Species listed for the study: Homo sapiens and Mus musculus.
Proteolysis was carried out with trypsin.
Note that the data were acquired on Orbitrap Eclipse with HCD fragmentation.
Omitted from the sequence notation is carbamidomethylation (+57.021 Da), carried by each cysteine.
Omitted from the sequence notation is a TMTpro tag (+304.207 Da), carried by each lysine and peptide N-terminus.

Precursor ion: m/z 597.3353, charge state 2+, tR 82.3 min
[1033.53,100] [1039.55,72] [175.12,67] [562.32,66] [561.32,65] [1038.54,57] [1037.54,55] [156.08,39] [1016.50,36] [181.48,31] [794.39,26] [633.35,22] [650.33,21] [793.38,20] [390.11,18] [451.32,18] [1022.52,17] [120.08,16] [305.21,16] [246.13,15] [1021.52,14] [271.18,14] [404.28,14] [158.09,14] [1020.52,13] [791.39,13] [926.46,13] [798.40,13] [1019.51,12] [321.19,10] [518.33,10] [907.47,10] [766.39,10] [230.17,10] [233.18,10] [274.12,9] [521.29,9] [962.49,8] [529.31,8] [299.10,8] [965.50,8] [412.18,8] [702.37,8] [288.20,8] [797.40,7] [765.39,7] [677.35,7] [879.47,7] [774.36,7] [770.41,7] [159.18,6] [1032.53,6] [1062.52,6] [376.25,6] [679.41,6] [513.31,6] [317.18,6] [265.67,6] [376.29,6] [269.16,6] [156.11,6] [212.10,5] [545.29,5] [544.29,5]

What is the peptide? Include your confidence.
1) VNDCILR (99%)

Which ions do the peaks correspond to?
| m/z | ion |
|---|---|
| 158.09 | y1-17 |
| 175.12 | y1 |
| 271.18 | y2-17 |
| 288.20 | y2 |
| 305.21 | cleaved tag |
| 376.29 | a1 |
| 390.11 | int(NDC) |
| 404.28 | b1 |
| 518.33 | b2 |
| 544.29 | y4-17 |
| 561.32 | y4 |
| 633.35 | b3 |
| 765.39 | a4 |
| 793.38 | b4 |

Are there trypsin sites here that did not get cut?
None were missed.